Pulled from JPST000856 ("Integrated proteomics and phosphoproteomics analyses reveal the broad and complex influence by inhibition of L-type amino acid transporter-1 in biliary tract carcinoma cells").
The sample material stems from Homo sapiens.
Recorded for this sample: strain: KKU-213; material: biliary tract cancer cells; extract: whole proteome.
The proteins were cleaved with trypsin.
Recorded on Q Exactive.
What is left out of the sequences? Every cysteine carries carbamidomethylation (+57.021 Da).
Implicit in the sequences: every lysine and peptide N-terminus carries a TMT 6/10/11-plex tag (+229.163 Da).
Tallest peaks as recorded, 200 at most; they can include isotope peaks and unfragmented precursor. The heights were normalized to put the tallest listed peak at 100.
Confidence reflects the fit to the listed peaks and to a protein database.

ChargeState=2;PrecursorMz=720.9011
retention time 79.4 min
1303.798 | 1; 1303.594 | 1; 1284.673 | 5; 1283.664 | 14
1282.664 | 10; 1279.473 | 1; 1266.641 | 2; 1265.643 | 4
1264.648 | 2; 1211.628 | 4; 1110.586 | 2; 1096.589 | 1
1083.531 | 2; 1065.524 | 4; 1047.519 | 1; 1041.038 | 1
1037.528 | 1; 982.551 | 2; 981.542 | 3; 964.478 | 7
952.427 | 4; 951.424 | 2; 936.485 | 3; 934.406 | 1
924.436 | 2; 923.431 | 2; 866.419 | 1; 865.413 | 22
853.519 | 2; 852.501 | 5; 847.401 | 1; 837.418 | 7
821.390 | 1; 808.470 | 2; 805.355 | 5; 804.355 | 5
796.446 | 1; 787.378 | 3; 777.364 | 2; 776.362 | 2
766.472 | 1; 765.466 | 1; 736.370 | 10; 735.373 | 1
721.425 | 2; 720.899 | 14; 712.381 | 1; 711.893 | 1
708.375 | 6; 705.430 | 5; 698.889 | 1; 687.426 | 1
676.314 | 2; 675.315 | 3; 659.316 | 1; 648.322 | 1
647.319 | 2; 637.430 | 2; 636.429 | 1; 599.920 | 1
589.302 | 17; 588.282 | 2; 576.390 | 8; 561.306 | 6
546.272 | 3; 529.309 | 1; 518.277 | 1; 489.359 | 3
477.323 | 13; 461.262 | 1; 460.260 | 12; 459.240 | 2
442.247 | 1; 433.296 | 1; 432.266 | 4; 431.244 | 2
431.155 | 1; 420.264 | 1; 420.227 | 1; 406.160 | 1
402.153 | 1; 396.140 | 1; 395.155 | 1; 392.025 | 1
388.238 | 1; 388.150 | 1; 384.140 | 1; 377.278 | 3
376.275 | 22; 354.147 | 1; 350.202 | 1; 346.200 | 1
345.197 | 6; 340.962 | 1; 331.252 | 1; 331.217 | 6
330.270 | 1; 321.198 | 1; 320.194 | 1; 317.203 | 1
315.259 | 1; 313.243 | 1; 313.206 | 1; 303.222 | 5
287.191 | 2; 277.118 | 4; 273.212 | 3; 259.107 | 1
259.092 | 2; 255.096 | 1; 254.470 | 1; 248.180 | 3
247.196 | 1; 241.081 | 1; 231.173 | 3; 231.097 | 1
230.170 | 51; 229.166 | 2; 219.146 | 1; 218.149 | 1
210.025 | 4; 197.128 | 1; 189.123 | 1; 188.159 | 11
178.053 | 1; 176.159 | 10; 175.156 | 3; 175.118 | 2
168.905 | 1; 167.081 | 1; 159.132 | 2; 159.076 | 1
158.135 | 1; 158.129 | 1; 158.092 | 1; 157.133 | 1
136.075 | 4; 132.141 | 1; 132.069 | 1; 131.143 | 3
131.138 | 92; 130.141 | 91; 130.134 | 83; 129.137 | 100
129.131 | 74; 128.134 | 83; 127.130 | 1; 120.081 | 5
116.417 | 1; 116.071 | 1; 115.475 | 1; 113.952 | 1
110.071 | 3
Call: TEEFEVTK
Certainty: 0.99
Elemental formula: C59[13C]8H107N11[15N]2O21; Monoisotopic mass: 1439.7914 Da; Share of listed intensity explained: 80%; Bonds covered: 7 of 7; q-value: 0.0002; Protein: Myeloid-derived growth factor (MYDGF, Q969H8); Organism: Homo sapiens; Order not shown by the fragments: none
Peak assignments: y1+ (376.275) | y2+ (477.323) | y3+ (576.390) | y4+ (705.430) | y5+ (852.501) | y6+ (981.542) | y7+ (1110.586) | b1+ (331.217) | b2+ (460.260) | b3+ (589.302) | b4+ (736.370) | b5+ (865.413) | b6+ (964.478) | b7+ (1065.524) | y4-H2O+ (687.426) | b2-H2O+ (442.247) | b5-H2O+ (847.401) | b7-H2O+ (1047.519) | a1+ (303.222) | a2+ (432.266) | a3+ (561.306) | a4+ (708.375) | a5+ (837.418) | a6+ (936.485) | a7+ (1037.528) | precursor-H2O++ (711.893) | precursor++ (720.899) | int(EE-CO) (231.097) | int(EE-H2O) (241.081) | int(EE) (259.092) | int(EF-H2O) (259.107) | int(EF) (277.118) | int(EEF-H2O) (388.150) | int(EEF) (406.160) | immonium F (120.081) | cleaved tag (230.170) | reporter (127.130) | reporter (128.134) | reporter (129.131) | reporter (129.137) | reporter (130.134) | reporter (130.141) | reporter (131.138) | reporter (131.143) | reporter isotope (132.141) | cleaved tag isotope (231.173) | y1+ isotope (377.278) | b2+ isotope (461.262) | b5+ isotope (866.419) | y6+ isotope (982.551)